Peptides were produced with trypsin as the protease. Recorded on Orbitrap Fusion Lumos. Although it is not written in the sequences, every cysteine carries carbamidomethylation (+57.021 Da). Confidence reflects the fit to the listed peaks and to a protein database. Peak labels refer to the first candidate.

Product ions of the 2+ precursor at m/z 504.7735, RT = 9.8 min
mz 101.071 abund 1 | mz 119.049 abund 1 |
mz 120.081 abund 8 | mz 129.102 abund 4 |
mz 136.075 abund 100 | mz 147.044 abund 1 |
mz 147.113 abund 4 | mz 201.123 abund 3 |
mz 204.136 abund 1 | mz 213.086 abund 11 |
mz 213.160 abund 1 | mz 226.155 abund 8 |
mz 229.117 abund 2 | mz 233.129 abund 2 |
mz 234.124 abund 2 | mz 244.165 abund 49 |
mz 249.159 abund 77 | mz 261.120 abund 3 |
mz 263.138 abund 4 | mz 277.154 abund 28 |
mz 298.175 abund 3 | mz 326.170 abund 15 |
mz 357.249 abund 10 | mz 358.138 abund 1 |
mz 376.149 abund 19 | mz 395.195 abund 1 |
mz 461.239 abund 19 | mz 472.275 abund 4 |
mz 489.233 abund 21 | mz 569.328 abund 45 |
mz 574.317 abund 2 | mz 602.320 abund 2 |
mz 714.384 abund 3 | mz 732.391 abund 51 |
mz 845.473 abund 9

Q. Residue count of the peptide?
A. Length: 8 residues.

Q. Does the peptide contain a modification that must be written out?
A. Negative.

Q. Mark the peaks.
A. 147.113 (y1 +K), 244.165 (y2 +P), 357.249 (y3 +I), 472.275 (y4 +D), 569.328 (y5 +P), 732.391 (y6 +Y), 845.473 (y7 +L), 277.154 (b2 +YL), 129.102 (y1-H2O), 226.155 (y2-H2O), 714.384 (y6-H2O), 249.159 (a2), 201.123 (int. DI-CO), 213.086 (int. PD), 229.117 (int. DI), 326.170 (int. PDI), 376.149 (int. YPD), 489.233 (int. LYPD), 136.075 (imm. Y)

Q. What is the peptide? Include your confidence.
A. {"YLYPDIPK": 0.99}

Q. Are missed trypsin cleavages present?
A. Missed sites: 0.

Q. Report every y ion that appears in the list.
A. y1, y2, y3, y4, y5, y6 and y7.

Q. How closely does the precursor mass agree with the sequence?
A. Compared with the calculated m/z (504.7737), the error amounts to -0.3 ppm.